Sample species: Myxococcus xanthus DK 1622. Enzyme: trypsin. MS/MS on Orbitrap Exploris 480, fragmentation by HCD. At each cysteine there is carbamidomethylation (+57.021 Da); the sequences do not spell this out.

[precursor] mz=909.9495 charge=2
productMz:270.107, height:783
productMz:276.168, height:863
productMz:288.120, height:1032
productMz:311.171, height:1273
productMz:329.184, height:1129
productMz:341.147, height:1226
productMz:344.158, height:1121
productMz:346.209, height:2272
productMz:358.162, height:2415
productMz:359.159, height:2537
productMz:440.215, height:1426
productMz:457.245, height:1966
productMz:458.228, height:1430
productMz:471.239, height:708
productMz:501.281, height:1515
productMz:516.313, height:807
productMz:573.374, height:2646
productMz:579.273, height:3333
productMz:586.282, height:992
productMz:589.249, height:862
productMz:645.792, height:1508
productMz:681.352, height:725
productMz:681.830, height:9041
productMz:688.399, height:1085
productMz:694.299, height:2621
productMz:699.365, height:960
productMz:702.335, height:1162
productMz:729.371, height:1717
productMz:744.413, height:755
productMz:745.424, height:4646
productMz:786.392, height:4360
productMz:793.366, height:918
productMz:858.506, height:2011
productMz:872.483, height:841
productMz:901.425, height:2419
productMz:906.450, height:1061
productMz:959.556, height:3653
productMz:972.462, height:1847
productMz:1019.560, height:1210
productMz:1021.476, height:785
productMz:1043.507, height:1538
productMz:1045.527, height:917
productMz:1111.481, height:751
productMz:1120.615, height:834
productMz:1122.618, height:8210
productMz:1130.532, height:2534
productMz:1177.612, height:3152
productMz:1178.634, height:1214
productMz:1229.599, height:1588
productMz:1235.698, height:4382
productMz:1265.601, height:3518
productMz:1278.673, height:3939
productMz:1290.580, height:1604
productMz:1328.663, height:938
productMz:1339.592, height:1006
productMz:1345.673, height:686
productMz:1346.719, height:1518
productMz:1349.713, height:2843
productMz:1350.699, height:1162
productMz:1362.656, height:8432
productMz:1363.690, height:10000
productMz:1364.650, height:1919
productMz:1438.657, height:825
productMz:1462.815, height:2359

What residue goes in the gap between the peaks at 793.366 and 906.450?
The residue matching the gap of 113.084 is leucine or isoleucine (L/I), residue mass 113.084.

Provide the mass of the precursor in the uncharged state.
Multiplying (m/z − 1.00728) by 2 gives a neutral mass of 1817.884 Da.

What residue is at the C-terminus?
R = arginine.

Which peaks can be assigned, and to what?
681.83 y11++; 1362.66 y11+; 1265.60 y10+; 579.27 y4+; 694.30 y5+; 901.43 parent-NH3++; 457.25 b4+; 440.22 b4-NH3+; 311.17 b3-H2O+; 329.18 b3+; 344.16 internal TNQ; 906.45 y7+; 793.37 y6+; 1021.48 y8+

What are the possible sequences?
ITNQPPFDLVN(deam)CFPR
Estimated confidence: 99%
Next best: none close

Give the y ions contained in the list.
y4, y5, y6, y7, y8, y10 and y11.

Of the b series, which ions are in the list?
b3 and b4.

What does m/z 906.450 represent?
What appears at m/z 906.450 is y7+, namely the last 7 residues (LVNCFPR), charge 1+.

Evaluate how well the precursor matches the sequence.
The m/z calculates to 909.9458, so the error is +4.1 ppm.